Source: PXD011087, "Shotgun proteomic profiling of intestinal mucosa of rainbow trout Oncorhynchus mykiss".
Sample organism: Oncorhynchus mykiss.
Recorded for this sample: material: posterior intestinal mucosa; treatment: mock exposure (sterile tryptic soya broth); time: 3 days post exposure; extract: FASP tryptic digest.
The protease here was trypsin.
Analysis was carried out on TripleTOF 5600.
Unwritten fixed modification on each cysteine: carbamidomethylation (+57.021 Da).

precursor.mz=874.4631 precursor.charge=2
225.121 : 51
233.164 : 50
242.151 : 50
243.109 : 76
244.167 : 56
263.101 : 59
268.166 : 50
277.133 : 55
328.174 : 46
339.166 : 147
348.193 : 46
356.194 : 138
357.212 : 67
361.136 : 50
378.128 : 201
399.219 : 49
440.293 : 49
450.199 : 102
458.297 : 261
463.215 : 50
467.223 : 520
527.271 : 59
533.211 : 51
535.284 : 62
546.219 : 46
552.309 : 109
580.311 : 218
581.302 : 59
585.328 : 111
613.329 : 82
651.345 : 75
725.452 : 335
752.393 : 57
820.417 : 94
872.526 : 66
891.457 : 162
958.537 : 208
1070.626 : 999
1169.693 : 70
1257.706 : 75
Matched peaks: 958.54: y8+ | 1257.71: y11+ | 263.10: b2+ | 378.13: b3+ | 357.21: y3-NH3+
Rank 1: FDDISVLGLDLWQVK (prob. 0.90)
Mods: none | Monoisotopic mass: 1746.9192 Da | Backbone bonds with an ion: 4 of 14 | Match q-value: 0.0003 | Order not shown by the fragments: F1-D2, S5-L7, G8-K15